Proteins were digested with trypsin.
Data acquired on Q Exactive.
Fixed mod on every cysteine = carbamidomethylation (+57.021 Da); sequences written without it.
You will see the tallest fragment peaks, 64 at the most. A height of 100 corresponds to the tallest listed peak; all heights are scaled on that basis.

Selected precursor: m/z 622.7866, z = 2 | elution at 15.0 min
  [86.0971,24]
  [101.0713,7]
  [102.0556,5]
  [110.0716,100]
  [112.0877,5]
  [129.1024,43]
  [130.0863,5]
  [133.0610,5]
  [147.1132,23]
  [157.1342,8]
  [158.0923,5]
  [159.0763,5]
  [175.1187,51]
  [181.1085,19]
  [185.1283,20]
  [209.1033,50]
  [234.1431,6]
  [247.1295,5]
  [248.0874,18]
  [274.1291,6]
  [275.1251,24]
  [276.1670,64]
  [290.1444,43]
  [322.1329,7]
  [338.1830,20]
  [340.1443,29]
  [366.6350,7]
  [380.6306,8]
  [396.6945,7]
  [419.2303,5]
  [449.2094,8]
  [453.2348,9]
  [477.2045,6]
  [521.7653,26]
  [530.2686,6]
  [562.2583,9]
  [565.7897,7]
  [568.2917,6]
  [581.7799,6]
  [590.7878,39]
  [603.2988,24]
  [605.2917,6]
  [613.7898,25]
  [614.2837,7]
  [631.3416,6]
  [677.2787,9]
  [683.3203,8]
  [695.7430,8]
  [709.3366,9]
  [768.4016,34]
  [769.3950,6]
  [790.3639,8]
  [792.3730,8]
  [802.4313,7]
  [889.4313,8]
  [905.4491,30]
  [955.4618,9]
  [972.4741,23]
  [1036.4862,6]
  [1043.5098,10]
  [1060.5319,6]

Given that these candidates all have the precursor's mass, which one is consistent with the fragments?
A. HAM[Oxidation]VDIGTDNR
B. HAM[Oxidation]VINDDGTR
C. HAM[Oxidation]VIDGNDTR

Select C (HAM[Oxidation]VIDGNDTR). b and y ion matches: 7 for A, 8 for B and 10 for C.

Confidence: confident, 99%
Fragment matches:
mz,ion
86.0971,Imm-L/I
110.0716,Imm-H
112.0877,Imm-R-NH3
158.0923,y1-NH3
175.1187,y1
181.1085,a2
209.1033,b2
276.1670,y2
562.2583,y5
568.2917,b5
590.7878,prec-CH4SO 2+
613.7898,prec-H2O 2+
614.2837,prec-NH3 2+
677.2787,y6
683.3203,b6
790.3639,y7
889.4313,y8
972.4741,y9-CH4SO
1036.4862,y9
1043.5098,y10-CH4SO